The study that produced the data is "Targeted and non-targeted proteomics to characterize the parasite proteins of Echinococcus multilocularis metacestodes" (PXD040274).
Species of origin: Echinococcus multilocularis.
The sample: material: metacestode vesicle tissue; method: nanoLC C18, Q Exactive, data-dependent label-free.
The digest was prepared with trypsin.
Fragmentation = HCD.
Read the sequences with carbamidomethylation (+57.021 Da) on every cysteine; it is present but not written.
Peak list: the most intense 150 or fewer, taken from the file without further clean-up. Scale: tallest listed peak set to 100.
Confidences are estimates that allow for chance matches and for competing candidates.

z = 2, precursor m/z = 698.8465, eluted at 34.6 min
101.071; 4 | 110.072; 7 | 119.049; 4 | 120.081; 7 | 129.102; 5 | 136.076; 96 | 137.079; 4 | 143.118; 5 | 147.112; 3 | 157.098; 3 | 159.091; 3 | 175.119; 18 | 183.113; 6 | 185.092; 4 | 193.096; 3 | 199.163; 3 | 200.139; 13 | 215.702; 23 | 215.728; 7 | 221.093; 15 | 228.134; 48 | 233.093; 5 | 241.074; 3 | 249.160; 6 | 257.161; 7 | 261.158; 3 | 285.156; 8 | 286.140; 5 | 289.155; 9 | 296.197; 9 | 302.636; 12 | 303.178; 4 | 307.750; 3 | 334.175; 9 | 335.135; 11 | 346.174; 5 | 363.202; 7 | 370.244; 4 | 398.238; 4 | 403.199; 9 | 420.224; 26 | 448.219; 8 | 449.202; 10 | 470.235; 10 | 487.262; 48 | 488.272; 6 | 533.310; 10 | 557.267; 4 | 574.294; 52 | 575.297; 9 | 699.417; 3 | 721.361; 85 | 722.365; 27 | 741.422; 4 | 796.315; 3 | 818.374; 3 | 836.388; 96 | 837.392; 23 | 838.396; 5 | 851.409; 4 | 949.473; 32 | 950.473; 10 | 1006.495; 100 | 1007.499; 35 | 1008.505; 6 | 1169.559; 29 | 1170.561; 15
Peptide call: GGIYGLDFSPSGAR
Confidence: 0.99
Also possible: n/a
PTMs: none
Formula: C62H93N17O20
Monoisotopic mass: 1395.6783 Da
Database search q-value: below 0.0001
Protein match: Actin interacting protein 1 (EmuJ_000994400, A0A068YBR6)
Location: 233-246
Taxon: Echinococcus multilocularis
Residues the ladder does not order: G1-I3, P10-S11, G12-A13
Fragment annotation: 120.081 (immonium F) | 136.076 (immonium Y) | 137.079 (immonium Y 13C) | 157.098 (internal SP-CO) | 175.119 (y1) | 185.092 (internal SP) | 193.096 (internal YG-CO) | 200.139 (a3) | 221.093 (internal YG) | 228.134 (b3) | 286.140 (internal GLD) | 303.178 (y3) | 334.175 (internal GIY) | 420.224 (a5) | 448.219 (b5) | 449.202 (internal YGLD) | 470.235 (y5-NH3) | 487.262 (y5) | 557.267 (y6-NH3) | 574.294 (y6) | 575.297 (y6 13C) | 721.361 (y7) | 722.365 (y7 13C) | 818.374 (y8-H2O) | 836.388 (y8) | 837.392 (y8 13C) | 838.396 (y8 13C2) | 949.473 (y9) | 950.473 (y9 13C) | 1006.495 (y10) | 1007.499 (y10 13C) | 1008.505 (y10 13C2) | 1169.559 (y11) | 1170.561 (y11 13C)